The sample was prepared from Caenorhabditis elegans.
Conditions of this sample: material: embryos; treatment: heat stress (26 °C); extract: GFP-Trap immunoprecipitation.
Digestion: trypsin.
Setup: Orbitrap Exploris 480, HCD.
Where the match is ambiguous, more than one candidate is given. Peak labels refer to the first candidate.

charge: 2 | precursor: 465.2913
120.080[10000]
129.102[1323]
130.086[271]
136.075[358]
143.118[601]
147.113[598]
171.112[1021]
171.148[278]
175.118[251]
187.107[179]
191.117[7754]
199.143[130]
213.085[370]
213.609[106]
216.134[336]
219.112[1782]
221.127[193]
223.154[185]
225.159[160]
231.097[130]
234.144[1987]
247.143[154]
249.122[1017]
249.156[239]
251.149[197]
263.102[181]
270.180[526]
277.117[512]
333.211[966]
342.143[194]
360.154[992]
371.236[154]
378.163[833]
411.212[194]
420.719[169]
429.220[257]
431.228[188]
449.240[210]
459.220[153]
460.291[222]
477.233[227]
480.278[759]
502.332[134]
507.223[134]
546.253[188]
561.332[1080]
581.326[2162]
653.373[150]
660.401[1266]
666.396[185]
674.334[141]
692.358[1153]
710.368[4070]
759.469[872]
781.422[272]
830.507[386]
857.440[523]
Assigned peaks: 175.118 (y1 +R), 460.291 (y4 +LAT), 561.332 (y5 +T), 660.401 (y6 +V), 759.469 (y7 +V), 830.507 (y8 +A), 171.112 (b2 +VA), 270.180 (b3 +V), 371.236 (y7-H2O++), 143.118 (a2)
Peptide matches:
#1 VAVVTLATR	probable, 90%
Mods: none; Elemental formula: C41H76N12O12; Intensity explained: 13%; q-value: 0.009; From protein: Probable ATP-dependent RNA helicase DHX35 homolog (ddx-35, Q9BKQ8); Protein positions: 134-142; Measured neutral mass: 928.568 Da